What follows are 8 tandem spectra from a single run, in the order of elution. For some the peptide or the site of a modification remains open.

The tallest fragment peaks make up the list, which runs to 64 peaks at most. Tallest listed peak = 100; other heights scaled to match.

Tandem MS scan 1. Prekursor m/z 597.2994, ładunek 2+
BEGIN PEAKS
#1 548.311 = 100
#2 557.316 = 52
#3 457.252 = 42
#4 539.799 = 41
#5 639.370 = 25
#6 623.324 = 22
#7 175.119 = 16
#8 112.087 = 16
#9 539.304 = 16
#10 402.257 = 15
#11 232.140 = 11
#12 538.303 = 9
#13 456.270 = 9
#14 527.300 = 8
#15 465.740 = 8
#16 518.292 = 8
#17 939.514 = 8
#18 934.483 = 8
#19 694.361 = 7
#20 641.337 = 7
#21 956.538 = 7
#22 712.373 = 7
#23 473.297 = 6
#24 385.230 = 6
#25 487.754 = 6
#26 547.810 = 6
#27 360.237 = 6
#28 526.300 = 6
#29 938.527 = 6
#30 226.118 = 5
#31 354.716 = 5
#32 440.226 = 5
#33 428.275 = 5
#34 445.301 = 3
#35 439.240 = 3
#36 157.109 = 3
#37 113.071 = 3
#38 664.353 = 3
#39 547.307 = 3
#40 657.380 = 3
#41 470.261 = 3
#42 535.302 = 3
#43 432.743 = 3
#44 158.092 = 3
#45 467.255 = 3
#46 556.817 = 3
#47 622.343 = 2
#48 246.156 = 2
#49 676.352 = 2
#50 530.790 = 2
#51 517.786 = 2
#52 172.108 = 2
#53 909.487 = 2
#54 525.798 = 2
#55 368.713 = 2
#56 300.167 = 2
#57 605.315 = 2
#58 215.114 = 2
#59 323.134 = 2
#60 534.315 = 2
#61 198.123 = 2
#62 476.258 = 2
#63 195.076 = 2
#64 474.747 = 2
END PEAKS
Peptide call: [iTRAQ4plex]-TRAPS[Phospho]PQGR
Confidence: 99%
Precursor error: +0.6 ppm | Precursor neutral mass: 1192.584 Da | Order not fixed by the main ion series: P4-S5, P6-Q7
Identified fragments:
- 548.31: precursor-H3PO4^2
- 457.25: y4
- 639.37: b5-H3PO4
- 623.32: y6-H3PO4
- 175.12: y1
- 112.09: immonium R-NH3
- 402.26: b2
- 232.14: y2
- 456.27: b3-NH3
- 694.36: y7-H3PO4
- 473.30: b3
- 385.23: b2-NH3
- 226.12: PQ internal
- 440.23: y4-NH3
- 445.30: a3
- 439.24: y4-H2O
- 157.11: y1-H2O
- 432.74: b7-H3PO4^2
- 158.09: y1-NH3
- 246.16: b1
- 368.71: b6-H3PO4^2
- 215.11: y2-NH3
- 198.12: PQ-CO internal

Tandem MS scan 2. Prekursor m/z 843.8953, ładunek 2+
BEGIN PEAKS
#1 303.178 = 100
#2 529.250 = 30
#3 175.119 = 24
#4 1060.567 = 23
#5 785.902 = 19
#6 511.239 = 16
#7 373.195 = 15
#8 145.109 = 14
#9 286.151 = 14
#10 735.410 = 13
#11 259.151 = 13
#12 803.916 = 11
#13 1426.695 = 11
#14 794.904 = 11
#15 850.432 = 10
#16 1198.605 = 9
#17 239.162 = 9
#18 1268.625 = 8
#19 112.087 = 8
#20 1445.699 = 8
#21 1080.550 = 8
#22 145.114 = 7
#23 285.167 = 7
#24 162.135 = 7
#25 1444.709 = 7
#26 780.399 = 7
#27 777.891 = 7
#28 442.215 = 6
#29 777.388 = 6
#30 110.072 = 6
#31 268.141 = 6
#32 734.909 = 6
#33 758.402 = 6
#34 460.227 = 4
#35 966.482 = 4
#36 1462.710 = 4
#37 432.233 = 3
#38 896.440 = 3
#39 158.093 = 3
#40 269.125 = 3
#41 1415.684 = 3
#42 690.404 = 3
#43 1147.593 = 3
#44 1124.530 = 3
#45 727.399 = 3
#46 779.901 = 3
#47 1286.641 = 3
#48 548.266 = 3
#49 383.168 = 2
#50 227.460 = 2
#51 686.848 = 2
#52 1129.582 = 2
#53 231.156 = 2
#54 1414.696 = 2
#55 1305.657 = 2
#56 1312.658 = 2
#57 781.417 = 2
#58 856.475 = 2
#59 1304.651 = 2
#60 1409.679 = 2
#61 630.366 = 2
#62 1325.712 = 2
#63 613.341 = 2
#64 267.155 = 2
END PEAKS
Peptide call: [iTRAQ4plex]-NGGSS[Phospho]PLC[Carbamidomethyl]K[iTRAQ4plex]DQR
Confidence: 95%
Precursor error: -2.3 ppm | Precursor neutral mass: 1685.776 Da | Order not fixed by the main ion series: P6-L7, K9-D10
Identified fragments:
- 303.18: y2
- 529.25: b5-H3PO4
- 175.12: y1
- 1060.57: y7
- 373.20: b3
- 145.11: whole tag
- 286.15: y2-NH3
- 259.15: b1
- 794.90: precursor-H3PO4^2
- 850.43: y5
- 112.09: immonium R-NH3
- 285.17: y2-H2O
- 442.22: b4-H2O
- 758.40: PLC[Carbamidomethyl]K[iTRAQ4plex]D internal
- 460.23: b4
- 432.23: a4
- 158.09: y1-NH3
- 690.40: y4
- 1286.64: b10-H3PO4
- 1129.58: y8-H3PO4
- 231.16: a1
- 1414.70: b11-H3PO4

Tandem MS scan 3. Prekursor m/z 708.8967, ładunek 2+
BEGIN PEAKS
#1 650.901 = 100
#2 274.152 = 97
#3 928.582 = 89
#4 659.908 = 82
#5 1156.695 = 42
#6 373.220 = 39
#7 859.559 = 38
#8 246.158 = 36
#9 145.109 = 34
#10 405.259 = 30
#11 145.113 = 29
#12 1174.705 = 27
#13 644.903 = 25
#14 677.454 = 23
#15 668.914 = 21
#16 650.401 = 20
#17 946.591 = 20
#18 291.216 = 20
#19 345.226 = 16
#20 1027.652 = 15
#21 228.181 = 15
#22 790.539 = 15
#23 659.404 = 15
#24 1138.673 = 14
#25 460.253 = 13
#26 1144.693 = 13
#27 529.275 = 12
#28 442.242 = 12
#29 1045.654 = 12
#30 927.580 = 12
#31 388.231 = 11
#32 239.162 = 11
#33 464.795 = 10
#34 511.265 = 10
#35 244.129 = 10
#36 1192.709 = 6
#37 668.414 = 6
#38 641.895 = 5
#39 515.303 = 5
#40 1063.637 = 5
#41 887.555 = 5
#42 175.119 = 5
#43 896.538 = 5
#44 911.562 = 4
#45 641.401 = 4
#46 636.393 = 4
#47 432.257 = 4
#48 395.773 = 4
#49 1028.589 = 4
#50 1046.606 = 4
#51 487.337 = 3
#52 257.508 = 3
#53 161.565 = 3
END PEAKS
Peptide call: [iTRAQ4plex]-EVSS[Phospho]LK[iTRAQ4plex]NK[iTRAQ4plex]
Confidence: 99%
Precursor error: +2.7 ppm | Precursor neutral mass: 1415.779 Da | Order not fixed by the main ion series: none
Identified fragments:
- 274.15: b1
- 659.91: precursor-H3PO4^2
- 373.22: b2
- 859.56: y5-H3PO4
- 246.16: a1
- 145.11: whole tag
- 405.26: y2
- 677.45: y3
- 946.59: y6-H3PO4
- 291.22: y1
- 345.23: a2
- 790.54: y4
- 460.25: b3
- 529.28: b4-H3PO4
- 442.24: b3-H2O
- 1045.65: y7-H3PO4
- 388.23: y2-NH3
- 432.26: a3
- 395.77: y4^2
- 1028.59: b7-H3PO4

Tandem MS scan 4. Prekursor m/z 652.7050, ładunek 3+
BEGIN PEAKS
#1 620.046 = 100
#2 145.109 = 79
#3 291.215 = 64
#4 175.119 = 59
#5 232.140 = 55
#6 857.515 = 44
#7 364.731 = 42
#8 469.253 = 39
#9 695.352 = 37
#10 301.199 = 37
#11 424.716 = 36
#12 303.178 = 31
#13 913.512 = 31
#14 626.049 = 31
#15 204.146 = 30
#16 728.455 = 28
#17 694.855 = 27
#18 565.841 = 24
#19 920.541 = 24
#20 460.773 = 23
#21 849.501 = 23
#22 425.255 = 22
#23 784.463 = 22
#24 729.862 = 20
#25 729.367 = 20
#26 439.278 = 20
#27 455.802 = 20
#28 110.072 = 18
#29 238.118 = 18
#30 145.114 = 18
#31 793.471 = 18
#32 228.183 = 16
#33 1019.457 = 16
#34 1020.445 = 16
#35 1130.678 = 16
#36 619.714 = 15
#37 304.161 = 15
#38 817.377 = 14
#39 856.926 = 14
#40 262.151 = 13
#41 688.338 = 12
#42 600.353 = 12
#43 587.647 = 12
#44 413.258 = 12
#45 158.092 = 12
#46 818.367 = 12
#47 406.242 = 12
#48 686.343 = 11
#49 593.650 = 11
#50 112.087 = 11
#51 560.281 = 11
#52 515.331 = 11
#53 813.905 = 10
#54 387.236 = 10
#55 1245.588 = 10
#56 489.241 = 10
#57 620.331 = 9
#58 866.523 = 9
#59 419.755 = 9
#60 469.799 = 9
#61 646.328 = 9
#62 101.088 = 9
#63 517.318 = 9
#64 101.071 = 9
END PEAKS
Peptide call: [iTRAQ4plex]-LEK[iTRAQ4plex]S[Phospho]PLAGNK[iTRAQ4plex]DK[iTRAQ4plex]
Confidence: 99%
Precursor error: -0.4 ppm | Precursor neutral mass: 1955.093 Da | Order not fixed by the main ion series: L1-E2, K3-S4, G8-K10
Identified fragments:
- 620.05: precursor-H3PO4^3
- 145.11: whole tag
- 291.22: y1
- 364.73: b4-H3PO4^2
- 728.46: b4-H3PO4
- 565.84: y8^2
- 920.54: y6
- 460.77: y6^2
- 849.50: y5
- 425.26: y5^2
- 784.46: b11-H3PO4^2
- 1130.68: y8
- 600.35: y9-H3PO4^2
- 413.26: b5-H3PO4^2
- 406.24: y2
- 387.24: b2
- 469.80: b6-H3PO4^2
- 517.32: y7^2

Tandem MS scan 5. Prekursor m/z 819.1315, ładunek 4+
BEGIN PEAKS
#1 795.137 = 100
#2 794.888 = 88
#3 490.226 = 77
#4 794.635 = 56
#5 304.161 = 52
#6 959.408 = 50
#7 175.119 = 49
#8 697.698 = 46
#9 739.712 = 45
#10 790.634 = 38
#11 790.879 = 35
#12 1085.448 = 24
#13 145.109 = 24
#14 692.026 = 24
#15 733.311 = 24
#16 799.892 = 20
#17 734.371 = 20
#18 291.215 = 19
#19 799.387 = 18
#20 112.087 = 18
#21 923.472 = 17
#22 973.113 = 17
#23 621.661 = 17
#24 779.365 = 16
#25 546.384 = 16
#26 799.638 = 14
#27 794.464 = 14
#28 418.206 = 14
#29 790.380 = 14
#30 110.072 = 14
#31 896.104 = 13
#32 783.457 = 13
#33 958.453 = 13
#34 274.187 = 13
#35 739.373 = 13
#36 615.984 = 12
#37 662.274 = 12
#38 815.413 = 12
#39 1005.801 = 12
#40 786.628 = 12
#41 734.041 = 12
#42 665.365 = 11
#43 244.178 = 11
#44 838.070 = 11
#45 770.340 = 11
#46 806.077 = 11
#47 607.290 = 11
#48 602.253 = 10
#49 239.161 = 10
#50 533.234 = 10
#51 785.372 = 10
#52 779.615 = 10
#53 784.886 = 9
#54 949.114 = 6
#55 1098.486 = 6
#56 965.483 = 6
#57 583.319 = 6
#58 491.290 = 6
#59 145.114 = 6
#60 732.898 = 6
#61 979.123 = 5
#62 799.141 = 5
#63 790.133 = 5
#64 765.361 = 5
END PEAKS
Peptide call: [iTRAQ4plex]-VAEGARPRPAAGGEGARDLDGS[Phospho]PEAGDGEER
Confidence: 90%
Precursor error: +1.2 ppm | Precursor neutral mass: 3272.497 Da | Order not fixed by the main ion series: A2-R8, P9-R17, L19-D20, G21-S22, P23-E24, G26-D27, G28-E29
Identified fragments:
- 795.14: precursor-H3PO4^4+2i
- 794.89: precursor-H3PO4^4+i
- 490.23: y4
- 794.64: precursor-H3PO4^4
- 304.16: y2
- 959.41: y9
- 175.12: y1
- 697.70: b20^3
- 1085.45: y11-H3PO4
- 145.11: whole tag
- 733.31: y7
- 112.09: immonium R-NH3
- 923.47: b18-NH3^2
- 621.66: b18^3
- 662.27: y6
- 244.18: b1
- 583.32: b17^3
- 491.29: b8^2

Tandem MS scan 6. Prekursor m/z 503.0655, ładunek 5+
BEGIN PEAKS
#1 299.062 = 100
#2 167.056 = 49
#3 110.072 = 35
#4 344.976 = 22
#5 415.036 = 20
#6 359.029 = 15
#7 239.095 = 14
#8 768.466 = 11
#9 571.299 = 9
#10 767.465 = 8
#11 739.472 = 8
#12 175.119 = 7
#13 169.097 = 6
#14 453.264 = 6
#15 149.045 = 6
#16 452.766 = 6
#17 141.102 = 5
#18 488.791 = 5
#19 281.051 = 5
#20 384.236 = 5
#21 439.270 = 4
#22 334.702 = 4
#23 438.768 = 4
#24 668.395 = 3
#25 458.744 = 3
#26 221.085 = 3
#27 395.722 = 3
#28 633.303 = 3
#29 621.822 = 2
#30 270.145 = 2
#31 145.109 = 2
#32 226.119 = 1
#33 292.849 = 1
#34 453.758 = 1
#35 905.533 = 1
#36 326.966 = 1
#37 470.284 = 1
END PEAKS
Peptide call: [iTRAQ4plex]-RGPGVGVHVPATPQGS[Phospho]PMK[iTRAQ4plex]DR
Confidence: 90%
Precursor error: +3.6 ppm | Precursor neutral mass: 2510.291 Da | Order not fixed by the main ion series: R1-G6, V9-S16, P17-D20
Identified fragments:
- 110.07: immonium H
- 571.30: y9-H3PO4^2
- 767.47: b7
- 739.47: a7
- 175.12: y1
- 453.26: b8^2+i
- 452.77: b8^2
- 384.24: b7^2
- 334.70: b6^2
- 668.40: b6
- 458.74: y7-H3PO4^2
- 395.72: y5^2
- 621.82: y10-H3PO4^2
- 270.15: PAT internal
- 145.11: whole tag

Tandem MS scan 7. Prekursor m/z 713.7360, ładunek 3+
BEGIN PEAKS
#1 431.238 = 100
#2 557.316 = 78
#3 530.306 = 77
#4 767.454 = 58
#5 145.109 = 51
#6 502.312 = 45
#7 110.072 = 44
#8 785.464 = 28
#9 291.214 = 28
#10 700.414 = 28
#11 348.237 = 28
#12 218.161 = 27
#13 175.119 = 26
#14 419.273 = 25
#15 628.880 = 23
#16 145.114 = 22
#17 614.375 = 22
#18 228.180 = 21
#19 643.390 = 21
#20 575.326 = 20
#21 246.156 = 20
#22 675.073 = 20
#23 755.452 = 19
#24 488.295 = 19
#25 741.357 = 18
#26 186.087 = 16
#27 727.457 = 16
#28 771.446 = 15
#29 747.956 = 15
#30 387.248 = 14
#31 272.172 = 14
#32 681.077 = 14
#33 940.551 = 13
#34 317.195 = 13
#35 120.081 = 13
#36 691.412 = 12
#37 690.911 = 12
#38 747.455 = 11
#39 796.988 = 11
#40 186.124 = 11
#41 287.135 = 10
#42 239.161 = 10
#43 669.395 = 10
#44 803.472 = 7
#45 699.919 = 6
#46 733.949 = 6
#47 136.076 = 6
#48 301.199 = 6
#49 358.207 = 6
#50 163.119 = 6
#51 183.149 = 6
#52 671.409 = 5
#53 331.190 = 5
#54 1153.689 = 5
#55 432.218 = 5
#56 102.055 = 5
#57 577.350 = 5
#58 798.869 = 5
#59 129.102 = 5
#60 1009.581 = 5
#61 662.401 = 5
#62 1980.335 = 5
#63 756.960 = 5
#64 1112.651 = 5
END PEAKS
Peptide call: [iTRAQ4plex]-TANVLGAVNK[iTRAQ4plex]PLSS[Phospho]AGK[iTRAQ4plex]
Confidence: 95%
Precursor error: +1.7 ppm | Precursor neutral mass: 2138.186 Da | Order not fixed by the main ion series: V8-K10, P11-L12, S13-S14
Identified fragments:
- 431.24: b3
- 530.31: b4
- 145.11: whole tag
- 502.31: a4
- 785.46: y7-H3PO4
- 291.21: y1
- 700.41: b6
- 348.24: y2
- 218.16: a1
- 419.27: y3
- 628.88: b10^2
- 643.39: b5
- 575.33: y5-H3PO4
- 246.16: b1
- 488.30: y4-H3PO4
- 186.09: AN internal
- 771.45: b7
- 387.25: NK[iTRAQ4plex] internal
- 681.08: precursor-H3PO4^3
- 317.20: b2
- 699.92: y12-H3PO4^2
- 733.95: b12^2
- 671.41: y11-H3PO4^2

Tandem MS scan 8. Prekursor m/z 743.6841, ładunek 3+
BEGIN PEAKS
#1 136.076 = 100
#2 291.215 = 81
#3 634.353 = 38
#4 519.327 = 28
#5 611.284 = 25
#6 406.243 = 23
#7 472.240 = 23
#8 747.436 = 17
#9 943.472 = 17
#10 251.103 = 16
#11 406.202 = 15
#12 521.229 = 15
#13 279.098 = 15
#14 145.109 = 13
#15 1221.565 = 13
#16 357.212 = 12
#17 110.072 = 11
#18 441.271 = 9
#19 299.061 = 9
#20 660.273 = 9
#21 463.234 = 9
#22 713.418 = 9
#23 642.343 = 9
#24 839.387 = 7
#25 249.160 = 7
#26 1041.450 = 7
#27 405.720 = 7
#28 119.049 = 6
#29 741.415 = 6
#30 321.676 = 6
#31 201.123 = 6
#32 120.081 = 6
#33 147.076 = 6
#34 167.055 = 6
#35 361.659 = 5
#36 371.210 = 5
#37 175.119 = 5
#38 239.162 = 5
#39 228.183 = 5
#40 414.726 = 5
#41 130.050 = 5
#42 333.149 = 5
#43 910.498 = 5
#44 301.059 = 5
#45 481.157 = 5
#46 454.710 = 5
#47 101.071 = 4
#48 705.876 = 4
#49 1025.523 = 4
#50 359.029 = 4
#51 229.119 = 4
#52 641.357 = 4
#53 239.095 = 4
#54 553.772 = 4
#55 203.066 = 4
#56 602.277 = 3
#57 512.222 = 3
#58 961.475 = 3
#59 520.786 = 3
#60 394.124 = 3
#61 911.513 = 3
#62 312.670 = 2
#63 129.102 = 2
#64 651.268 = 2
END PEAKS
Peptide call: [iTRAQ4plex]-RASGS[Phospho]GVSDYDYLDLDK[iTRAQ4plex]
Confidence: 65%
Next best: [iTRAQ4plex]-RAS[Phospho]GSGVSDYDYLDLDK[iTRAQ4plex] - 35%
Precursor neutral mass: 2228.030 Da
Identified fragments (best match):
- 136.08: immonium Y
- 291.22: y1
- 634.35: y4
- 519.33: y3
- 611.28: b11-H3PO4^2
- 406.24: y2
- 472.24: b9-H3PO4^2
- 747.44: y5
- 943.47: b9-H3PO4
- 251.10: DY-CO internal
- 521.23: b9^2
- 279.10: DY internal
- 145.11: whole tag
- 1221.57: b11-H3PO4
- 441.27: b3-H2O
- 660.27: b11^2
- 642.34: b6-H3PO4
- 839.39: b7
- 1041.45: b9
- 741.42: b7-H3PO4
- 321.68: b6-H3PO4^2
- 201.12: LD-CO internal
- 361.66: b6-H2O^2
- 371.21: b7-H3PO4^2
- 414.73: b8-H3PO4^2
- 333.15: b5-H2O^2
- 910.50: y6
- 481.16: SDYD internal
- 454.71: b8-H2O^2
- 1025.52: y7
- 229.12: LD internal
- 553.77: b10-H3PO4^2
- 203.07: SD internal
- 512.22: b9-H2O^2
- 394.12: DYD internal
- 651.27: b11-H2O^2

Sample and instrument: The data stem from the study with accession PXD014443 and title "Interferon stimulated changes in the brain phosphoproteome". The sample derives from Mus musculus. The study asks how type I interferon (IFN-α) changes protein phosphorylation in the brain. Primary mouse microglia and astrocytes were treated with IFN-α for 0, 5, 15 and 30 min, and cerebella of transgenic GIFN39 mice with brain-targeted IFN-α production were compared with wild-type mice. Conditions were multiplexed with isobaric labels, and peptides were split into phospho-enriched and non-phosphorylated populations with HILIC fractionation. Conditions of this sample: material: primary astrocytes; extract: singly phosphorylated peptides; fraction: 2. Digested with trypsin. Recorded on Q Exactive.